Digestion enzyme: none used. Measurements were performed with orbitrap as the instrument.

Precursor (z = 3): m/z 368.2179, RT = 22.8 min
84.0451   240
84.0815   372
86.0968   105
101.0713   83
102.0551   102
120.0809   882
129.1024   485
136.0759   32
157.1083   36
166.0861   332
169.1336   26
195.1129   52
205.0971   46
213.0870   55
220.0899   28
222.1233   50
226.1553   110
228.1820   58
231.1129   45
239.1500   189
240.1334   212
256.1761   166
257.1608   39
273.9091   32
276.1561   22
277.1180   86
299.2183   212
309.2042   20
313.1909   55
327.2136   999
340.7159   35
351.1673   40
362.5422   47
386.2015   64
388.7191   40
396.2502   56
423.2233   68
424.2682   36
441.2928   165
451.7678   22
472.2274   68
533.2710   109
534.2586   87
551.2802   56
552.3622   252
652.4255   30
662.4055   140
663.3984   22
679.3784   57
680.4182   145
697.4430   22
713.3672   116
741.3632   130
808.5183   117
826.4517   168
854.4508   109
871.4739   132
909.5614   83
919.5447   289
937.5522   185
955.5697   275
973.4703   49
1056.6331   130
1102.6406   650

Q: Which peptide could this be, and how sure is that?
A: RVAPKQKEF, probability 0.99

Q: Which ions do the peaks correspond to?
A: E-18 immonium 84.0451, K-17 immonium 84.0815, Q immonium 101.0713, E immonium 102.0551, b2-17^2 120.0809, y1 166.0861, PK internal 226.1553, a2 228.1820, b2-17 239.1500, b2 256.1761, KQ internal 257.1608, y2-18 277.1180, a3 299.2183, b3-18 309.2042, b3 327.2136, b6^2 340.7159, precursor-17^3 362.5422, QKE internal 386.2015, y6^2 388.7191, b7-17^2 396.2502, y3 423.2233, b4 424.2682, y4-18 533.2710, y4-17 534.2586, y4 551.2802, b5 552.3622, a6 652.4255, b6-18 662.4055, b6-17 663.3984, y5 679.3784, b6 680.4182, b7 808.5183, a8 909.5614, b8-18 919.5447, b8 937.5522, precursor 1102.6406

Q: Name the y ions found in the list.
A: y1, y3, y4, y5 and y6.